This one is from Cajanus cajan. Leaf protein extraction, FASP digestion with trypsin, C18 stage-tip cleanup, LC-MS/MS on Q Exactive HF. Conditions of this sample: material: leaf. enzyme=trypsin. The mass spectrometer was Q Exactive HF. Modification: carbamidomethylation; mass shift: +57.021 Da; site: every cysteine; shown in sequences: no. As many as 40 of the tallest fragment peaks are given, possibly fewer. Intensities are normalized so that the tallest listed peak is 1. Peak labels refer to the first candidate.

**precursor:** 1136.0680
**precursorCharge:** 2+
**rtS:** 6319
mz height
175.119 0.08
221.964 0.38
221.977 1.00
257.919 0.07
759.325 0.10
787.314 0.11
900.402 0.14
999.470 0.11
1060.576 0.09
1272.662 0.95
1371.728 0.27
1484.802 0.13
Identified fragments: 175.119 y_1+ +R; 1060.576 y_10+; 1272.662 y_12+ +PD; 1371.728 y_13+ +V; 1484.802 y_14+ +L; 787.314 b_7+; 900.402 b_8+ +L; 999.470 b_9+ +V; 759.325 a_7+
Putative peptide: EFMNAGHLVPDEIVTAMVAAR
Conf.: good
Modifications: none; Elemental formula: C99H159N27O30S2; Monoisotopic mass: 2270.1188 Da; Precursor mass error: +1.2 ppm; Share of listed intensity explained: 57%; Source protein: adenylate kinase (KK1_003174, A0A151SQ57); Residues: 48-68; Measured neutral mass: 2270.121 Da; Order not shown by the fragments: E1-H7, P10-D11, E12-A20